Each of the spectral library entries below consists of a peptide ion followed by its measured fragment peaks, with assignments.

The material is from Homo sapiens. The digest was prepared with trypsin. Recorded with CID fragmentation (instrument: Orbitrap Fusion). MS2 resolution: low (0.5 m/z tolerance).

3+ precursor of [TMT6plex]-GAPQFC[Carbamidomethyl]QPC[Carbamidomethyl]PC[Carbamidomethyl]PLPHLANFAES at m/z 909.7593
358.16[81] <b2>
426.18[103]
435.21[49]
506.99[47]
509.83[47]
515.26[48]
566.35[47]
567.06[48] <y5>
583.18[129] <b4>
598.52[64]
647.44[234]
683.67[65]
693.41[51]
696.90[378]
697.63[50]
721.13[77]
725.61[87]
726.63[185] <y13(2+)>
758.21[49]
759.09[77]
764.89[66]
766.80[72] <b11(2+)>
778.61[999]
786.24[63]
803.04[148]
804.81[68]
808.02[257]
812.35[72]
815.14[80] <b12(2+)>
822.28[55]
825.91[65]
831.81[195]
834.61[82]
846.64[105]
847.42[151]
851.42[96]
855.32[368] <y15(2+)>
855.97[272]
857.96[61]
865.35[88]
871.27[147] <y8-NH3>
871.91[102] <b13(2+)>
874.82[414]
876.19[56]
877.41[289]
882.59[107]
885.10[71]
886.48[104]
887.49[86]
890.33[132] <b6>
891.37[67] <b6 isotope>
892.07[50]
893.43[187]
915.32[49]
955.57[48]
968.53[65]
969.29[82]
972.66[73]
985.26[175] <y9>
986.36[120] <y9 isotope>
996.61[142]
998.61[60]
999.59[122] <y17(2+)>
1011.56[59]
1012.65[66]
1018.46[769] <b7>
1020.36[113]
1042.35[50]
1043.26[47]
1046.30[85]
1053.51[76]
1067.66[64]
1073.52[106]
1080.90[258] <b17(2+)>
1081.50[55]
1090.33[65]
1091.59[48]
1100.76[47]
1105.55[61]
1109.92[76]
1125.60[168]
1137.08[79] <y19(2+)>
1138.13[129] <b18(2+)>
1156.69[202]
1185.89[128] <y20(2+)>
1195.50[51] <y11>
1203.04[57]
1211.74[350] <b19(2+)>
1221.28[50]
1247.16[392] <b20(2+)>
1275.52[149] <b9>
1347.64[51]
1377.48[66]
1386.94[48]
1392.77[88]
1452.66[65] <y13>
1555.90[119]
1556.83[72]
1604.69[55]
1709.60[138] <y15>
Confidence: secure

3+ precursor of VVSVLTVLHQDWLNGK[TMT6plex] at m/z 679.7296
330.89[103] <y4(2+)>
376.24[176] <y1>
423.80[99] <y5(2+)>
433.26[433] <y2>
434.23[141] <y2 isotope>
498.28[47] <b5>
499.36[45]
530.35[222]
531.24[85]
544.28[63]
545.30[56]
547.27[882] <y3>
548.28[251] <y3 isotope>
549.25[72]
596.32[66] <b11(2+)>
597.21[57]
599.50[54] <b6>
605.22[73]
606.00[45]
614.08[153]
630.74[83]
631.68[52]
635.57[53]
638.03[56]
639.91[47]
643.37[181] <y4-NH3>
644.19[75] <y4-NH3 isotope>
647.06[80]
652.73[120]
654.67[49]
660.35[249] <y4>
661.48[196]
662.32[147]
665.11[55]
666.78[123]
668.27[441]
670.25[53]
671.06[142]
673.99[589] <precursor-H2O(3+)>
685.85[55]
687.56[112]
689.65[887] <b12(2+)>
690.43[107]
693.36[84]
696.62[168]
699.56[72]
711.95[82]
713.94[189]
719.10[50]
720.23[129] <y10(2+)>
732.19[60]
734.84[229]
735.80[48]
736.74[53]
737.41[169]
738.48[97]
740.50[94]
744.71[60]
746.09[999] <b13(2+)>
746.95[218]
748.09[59]
753.48[374]
754.26[94]
762.27[115]
767.51[55]
770.59[278] <y11(2+)>
771.39[73]
773.69[53]
781.37[88]
782.08[56]
789.14[60]
793.57[65]
794.63[123]
799.17[50]
803.22[501] <b14(2+)>
803.99[154]
811.43[49] <b8>
817.78[92]
818.76[83]
827.12[212] <y12(2+)>
828.07[85]
831.24[48]
831.90[127] <b15(2+)>
876.66[61] <y13(2+)>
892.12[48]
911.86[222]
917.80[50]
920.41[428] <y14(2+)>
923.25[72]
924.20[54]
931.17[89]
932.18[65]
958.00[241]
1095.16[135]
1191.59[140] <b11>
1192.60[119] <b11 isotope>
1193.64[74]
1277.17[152]
1377.66[59] <b12>
1378.60[121]
Confidence: secure

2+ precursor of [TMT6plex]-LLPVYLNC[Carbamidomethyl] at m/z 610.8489
230.04[118]
276.05[77] <y2-NH3>
293.10[316] <y2>
329.23[62]
376.17[257]
386.71[145]
388.98[191]
406.01[97] <y3>
456.24[257] <b2>
464.64[225]
522.16[424]
530.61[172]
540.64[216]
541.28[65]
557.93[85]
569.10[140] <y4>
590.55[72]
597.45[65]
598.87[150]
602.00[999] <precursor-H2O(2+)>
602.74[75]
603.56[86]
604.75[161]
620.94[124]
637.98[138]
650.69[76]
652.40[393] <b4>
653.29[88] <b4 isotope>
668.69[112]
671.30[81]
672.37[71]
676.86[113]
688.00[90]
691.42[62]
694.20[68]
699.04[70]
702.25[158]
710.86[68]
712.87[140]
715.43[81]
717.62[545]
718.67[80]
727.80[358]
728.60[124]
730.73[148]
736.97[230]
740.34[99]
750.18[214]
751.35[213]
752.13[107]
754.48[96]
757.83[80]
759.08[532]
760.88[99]
765.27[188] <y6>
775.57[84]
776.17[298]
783.40[71]
801.00[74]
802.09[245]
808.51[192]
815.54[583] <b5>
816.60[88] <b5 isotope>
820.48[68]
825.32[72]
826.46[72]
837.01[405]
838.06[461]
843.99[136]
847.99[95]
850.15[104]
860.06[63]
863.99[119]
875.52[77]
880.56[76]
884.87[99]
893.78[66]
902.99[77]
912.92[83]
917.01[113]
923.26[98]
928.58[890] <b6>
929.50[244] <b6 isotope>
931.18[155]
935.31[86]
947.85[102]
969.08[120]
981.73[95]
999.53[75]
1028.52[72]
1042.65[450] <b7>
1043.58[126] <b7 isotope>
1075.57[112]
1076.27[132]
1077.95[83]
1081.37[104]
1093.07[115]
1126.46[72]
1173.68[115]
1196.03[63]
Confidence: secure